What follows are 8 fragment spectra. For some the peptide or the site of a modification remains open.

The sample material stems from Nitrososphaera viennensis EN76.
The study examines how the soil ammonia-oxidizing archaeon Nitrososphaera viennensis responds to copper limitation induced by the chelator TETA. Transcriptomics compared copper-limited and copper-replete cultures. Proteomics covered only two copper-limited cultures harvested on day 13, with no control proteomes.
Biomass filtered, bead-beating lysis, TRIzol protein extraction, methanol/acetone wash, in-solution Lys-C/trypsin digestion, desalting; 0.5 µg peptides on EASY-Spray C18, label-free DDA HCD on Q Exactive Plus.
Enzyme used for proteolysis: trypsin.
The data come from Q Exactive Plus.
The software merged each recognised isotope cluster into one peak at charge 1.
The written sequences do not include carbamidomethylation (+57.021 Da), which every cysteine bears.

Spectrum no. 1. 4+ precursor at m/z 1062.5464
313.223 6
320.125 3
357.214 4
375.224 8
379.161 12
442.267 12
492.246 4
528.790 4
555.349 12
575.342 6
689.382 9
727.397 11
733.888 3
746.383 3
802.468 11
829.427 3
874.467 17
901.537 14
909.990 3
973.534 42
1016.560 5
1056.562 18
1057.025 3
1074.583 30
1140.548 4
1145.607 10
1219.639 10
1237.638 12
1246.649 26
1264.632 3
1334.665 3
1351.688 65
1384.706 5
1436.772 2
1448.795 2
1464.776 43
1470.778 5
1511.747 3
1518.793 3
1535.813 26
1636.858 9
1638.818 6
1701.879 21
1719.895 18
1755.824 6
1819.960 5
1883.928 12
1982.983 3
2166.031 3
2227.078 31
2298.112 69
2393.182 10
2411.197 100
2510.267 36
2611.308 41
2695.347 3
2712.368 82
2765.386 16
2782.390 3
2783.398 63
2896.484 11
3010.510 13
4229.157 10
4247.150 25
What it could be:
* KALELGDFVTYNLATTVLADEVKDEQHTEDVLNSLEVK (confidence 99%)
Molecular formula: C187H300N46O66
Explained intensity: 93%
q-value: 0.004
Taxon: Nitrososphaera viennensis
Neutral mass: 4246.156 Da
Annotation: 375.224 is y3, 575.342 is y5, 689.382 is y6, 802.468 is y7, 901.537 is y8, 1016.560 is y9, 1145.607 is y10, 1246.649 is y11, 1755.824 is y15, 1883.928 is y16, 1982.983 is y17, 2227.078 is y19, 2298.112 is y20, 2411.197 is y21, 2510.267 is y22, 2611.308 is y23, 2712.368 is y24, 2783.398 is y25, 2896.484 is y26, 3010.510 is y27, 313.223 is b3, 442.267 is b4, 555.349 is b5, 727.397 is b7, 874.467 is b8, 973.534 is b9, 1074.583 is b10, 1237.638 is b11, 1351.688 is b12, 1464.776 is b13, 1535.813 is b14, 1636.858 is b15, 1334.665 is b36³⁺, 357.214 is y3-H2O, 1140.548 is y20-H2O²⁺, 2393.182 is y21-H2O, 2695.347 is y24-NH3, 2765.386 is y25-H2O, 1056.562 is b10-H2O, 528.790 is b10-H2O²⁺, 1219.639 is b11-H2O, 1518.793 is b14-NH3, 1719.895 is b16-H2O, 1819.960 is b17-NH3, 909.990 is b17-H2O²⁺, 1436.772 is a13, 4247.150 is parent, 320.125 is int(GDF), 379.161 is int(TYN), 492.246 is int(TYNL)

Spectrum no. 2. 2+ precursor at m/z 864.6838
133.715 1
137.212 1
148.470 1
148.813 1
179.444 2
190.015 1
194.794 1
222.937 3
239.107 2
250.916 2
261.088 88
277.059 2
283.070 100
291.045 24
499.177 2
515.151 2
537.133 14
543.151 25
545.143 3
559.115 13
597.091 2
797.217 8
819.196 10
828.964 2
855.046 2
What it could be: unassigned
Neutral mass: 1727.353 Da

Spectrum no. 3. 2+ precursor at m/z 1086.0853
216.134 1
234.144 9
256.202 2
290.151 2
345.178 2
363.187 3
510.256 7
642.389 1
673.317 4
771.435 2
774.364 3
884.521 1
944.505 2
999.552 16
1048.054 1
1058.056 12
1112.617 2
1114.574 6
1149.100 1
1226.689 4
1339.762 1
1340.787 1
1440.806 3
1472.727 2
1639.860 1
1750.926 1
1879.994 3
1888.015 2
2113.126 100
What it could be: no reliable match
Neutral mass: 2170.156 Da

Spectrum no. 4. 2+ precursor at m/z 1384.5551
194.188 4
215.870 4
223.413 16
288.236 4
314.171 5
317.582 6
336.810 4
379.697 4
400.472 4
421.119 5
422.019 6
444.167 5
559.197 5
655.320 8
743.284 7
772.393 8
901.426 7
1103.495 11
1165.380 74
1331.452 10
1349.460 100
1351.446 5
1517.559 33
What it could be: none found
Neutral mass: 2767.096 Da

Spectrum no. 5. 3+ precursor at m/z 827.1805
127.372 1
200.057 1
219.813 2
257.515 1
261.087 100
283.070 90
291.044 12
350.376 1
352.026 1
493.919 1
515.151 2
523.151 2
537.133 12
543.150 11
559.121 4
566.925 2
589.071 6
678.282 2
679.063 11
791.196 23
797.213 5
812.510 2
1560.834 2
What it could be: no reliable match
Neutral mass: 2478.520 Da

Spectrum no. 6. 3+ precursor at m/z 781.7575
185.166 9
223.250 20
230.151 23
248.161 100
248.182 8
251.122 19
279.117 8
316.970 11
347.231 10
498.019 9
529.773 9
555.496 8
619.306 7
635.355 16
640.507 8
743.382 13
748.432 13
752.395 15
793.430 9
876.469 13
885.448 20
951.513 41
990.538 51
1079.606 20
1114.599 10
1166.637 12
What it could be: unidentified
Neutral mass: 2342.251 Da

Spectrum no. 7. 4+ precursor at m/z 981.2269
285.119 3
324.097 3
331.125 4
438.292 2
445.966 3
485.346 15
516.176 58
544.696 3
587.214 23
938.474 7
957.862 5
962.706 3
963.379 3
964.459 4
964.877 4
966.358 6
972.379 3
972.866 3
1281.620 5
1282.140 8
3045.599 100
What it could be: no reliable match
Neutral mass: 3920.878 Da

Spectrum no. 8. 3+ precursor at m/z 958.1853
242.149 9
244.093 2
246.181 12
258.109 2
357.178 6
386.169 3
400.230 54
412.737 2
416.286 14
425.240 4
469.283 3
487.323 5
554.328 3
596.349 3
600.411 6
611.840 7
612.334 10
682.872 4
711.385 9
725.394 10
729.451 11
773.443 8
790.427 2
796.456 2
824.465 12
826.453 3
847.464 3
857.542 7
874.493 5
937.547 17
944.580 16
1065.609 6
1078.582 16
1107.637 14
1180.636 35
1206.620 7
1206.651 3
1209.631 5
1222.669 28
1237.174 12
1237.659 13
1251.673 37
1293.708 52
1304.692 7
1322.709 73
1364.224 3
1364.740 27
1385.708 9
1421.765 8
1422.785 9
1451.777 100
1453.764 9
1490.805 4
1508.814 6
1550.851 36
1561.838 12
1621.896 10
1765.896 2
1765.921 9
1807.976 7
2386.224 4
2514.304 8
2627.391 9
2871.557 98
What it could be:
* GPSLLGDPKPELLAVGSYGFTPTDVTLK (confidence 55%)
* none of these (confidence 45%)
Neutral mass: 2871.534 Da
Annotation: 773.443 is y7, 874.493 is y8, 1078.582 is y10, 1385.708 is y13, 847.464 is b9-H2O